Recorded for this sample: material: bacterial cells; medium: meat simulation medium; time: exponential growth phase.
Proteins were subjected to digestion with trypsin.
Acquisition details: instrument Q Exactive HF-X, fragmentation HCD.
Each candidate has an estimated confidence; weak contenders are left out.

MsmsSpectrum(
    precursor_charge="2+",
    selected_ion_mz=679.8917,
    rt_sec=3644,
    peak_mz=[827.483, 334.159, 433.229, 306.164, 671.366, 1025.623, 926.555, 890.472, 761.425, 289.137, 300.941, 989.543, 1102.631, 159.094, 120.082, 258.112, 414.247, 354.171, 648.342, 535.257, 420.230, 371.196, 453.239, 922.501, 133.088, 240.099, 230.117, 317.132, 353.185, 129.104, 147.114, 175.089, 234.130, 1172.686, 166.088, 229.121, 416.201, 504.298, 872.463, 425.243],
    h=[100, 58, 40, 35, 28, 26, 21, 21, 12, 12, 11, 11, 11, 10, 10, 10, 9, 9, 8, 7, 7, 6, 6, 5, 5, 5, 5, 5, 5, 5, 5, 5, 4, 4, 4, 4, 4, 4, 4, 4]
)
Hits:
* WFVVPQLSGLGR (probable)
Mods: none | Calculated monoisotopic mass: 1357.7507 Da | Precursor mass error: +13.4 ppm | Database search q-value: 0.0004 | Precursor neutral mass: 1357.769 Da | Peptide ends: one end was not made by the enzyme | Residues the ladder does not order: P5-R12
Identified fragments: 827.483 is y8, 414.247 is y8 2+, 926.555 is y9, 1025.623 is y10, 1172.686 is y11, 334.159 is b2, 433.229 is b3, 306.164 is a2, 120.082 is Imm-F, 159.094 is Imm-W